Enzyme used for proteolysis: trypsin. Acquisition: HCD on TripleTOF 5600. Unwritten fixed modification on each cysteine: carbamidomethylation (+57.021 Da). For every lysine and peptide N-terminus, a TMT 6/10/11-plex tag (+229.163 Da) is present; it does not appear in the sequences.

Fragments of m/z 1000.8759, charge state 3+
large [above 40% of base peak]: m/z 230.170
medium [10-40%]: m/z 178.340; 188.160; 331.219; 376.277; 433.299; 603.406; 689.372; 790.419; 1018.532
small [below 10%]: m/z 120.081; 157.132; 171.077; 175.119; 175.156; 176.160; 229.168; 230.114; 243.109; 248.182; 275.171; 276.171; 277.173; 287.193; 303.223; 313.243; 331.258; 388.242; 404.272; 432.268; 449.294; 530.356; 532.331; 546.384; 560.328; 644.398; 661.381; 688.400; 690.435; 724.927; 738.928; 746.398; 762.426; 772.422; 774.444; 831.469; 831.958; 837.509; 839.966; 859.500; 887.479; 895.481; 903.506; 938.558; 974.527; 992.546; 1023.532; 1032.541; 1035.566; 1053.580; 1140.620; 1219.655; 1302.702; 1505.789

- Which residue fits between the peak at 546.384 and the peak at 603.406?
  The step is 57.022; glycine (G) has residue mass 57.021 and matches it.

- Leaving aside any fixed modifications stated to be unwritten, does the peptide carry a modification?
  No, none.

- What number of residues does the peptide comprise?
  Length: 22 residues.

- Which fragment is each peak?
  y1 +K at 376.277 | y2 +G at 433.299 | y3 +I at 546.384 | y4 +G at 603.406 | y5 +S at 690.435 | y6 +F at 837.509 | y7 +T at 938.558 | y8 +D at 1053.580 | y9 +S at 1140.620 | b1 +T at 331.219 | b2 +T at 432.268 | b3 +Q at 560.328 | b4 +E at 689.372 | b5 +T at 790.419 | b6 +I at 903.506 | b7 +D at 1018.532 | b8++ +K at 688.400 | b9++ +T at 738.928 | b10++ +A at 774.444 | b11++ +N at 831.469 | b14++ +QAS at 974.527 | y8-H2O at 1035.566 | b15-NH3++ at 1023.532 | a1 at 303.223 | a2 at 404.272 | a3 at 532.331 | a4 at 661.381 | a5 at 762.426 | TQ internal at 230.114 | NQ internal at 243.109 | KTA internal at 530.356 | KTAN internal at 644.398 | F immonium at 120.081 | intact tag at 230.170

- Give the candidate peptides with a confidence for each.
  1) TTQETIDKTANQASDTFSGIGK	99%

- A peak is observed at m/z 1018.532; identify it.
  m/z 1018.532 is b7: the first 7 residues (TTQETID), charge 1+.

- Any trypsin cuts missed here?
  1, located after K8.

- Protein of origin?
  Adipogenesis regulatory factor (ADIRF, Q15847), residues 49 to 70.

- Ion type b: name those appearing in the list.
  b1, b2, b3, b4, b5, b6, b7, b8, b9, b10, b11 and b14.